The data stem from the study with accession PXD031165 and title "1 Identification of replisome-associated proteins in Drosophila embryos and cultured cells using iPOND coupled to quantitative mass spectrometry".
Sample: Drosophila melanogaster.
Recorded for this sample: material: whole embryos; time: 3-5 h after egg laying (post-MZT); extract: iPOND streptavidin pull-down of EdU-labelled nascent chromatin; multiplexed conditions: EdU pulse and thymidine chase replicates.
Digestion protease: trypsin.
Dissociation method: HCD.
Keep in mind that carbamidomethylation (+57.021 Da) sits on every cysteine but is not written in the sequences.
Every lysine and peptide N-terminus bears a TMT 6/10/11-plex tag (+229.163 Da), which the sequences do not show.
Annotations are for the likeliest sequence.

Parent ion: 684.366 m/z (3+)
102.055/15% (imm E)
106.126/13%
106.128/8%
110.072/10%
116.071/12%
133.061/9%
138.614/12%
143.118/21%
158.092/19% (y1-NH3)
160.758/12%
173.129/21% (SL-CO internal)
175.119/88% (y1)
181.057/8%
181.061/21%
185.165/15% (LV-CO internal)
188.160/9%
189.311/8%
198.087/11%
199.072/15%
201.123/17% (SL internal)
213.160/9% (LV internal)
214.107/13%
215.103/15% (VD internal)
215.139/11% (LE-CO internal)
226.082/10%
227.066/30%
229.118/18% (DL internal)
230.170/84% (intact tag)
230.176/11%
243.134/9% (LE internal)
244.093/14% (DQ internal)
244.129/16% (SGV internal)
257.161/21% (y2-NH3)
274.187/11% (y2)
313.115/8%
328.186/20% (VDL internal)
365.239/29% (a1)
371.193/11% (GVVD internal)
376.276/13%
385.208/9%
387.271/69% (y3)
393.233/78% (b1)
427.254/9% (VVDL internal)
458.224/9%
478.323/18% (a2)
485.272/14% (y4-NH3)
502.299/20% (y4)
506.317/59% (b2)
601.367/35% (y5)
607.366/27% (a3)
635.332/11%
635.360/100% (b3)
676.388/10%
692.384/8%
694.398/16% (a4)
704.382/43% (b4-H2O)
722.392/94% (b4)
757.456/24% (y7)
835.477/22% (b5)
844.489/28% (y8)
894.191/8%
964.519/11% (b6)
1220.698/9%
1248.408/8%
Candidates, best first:
#1 YLESLEDQSGVVDLVR (0.99)
Modified residues: only the fixed ones
Elemental formula: C87[13C]4H148N21[15N]O31
Calculated mass: 2050.0785 Da
Bonds covered: 13 of 15
Residues whose order the peaks leave open: D7-Q8, G10-V11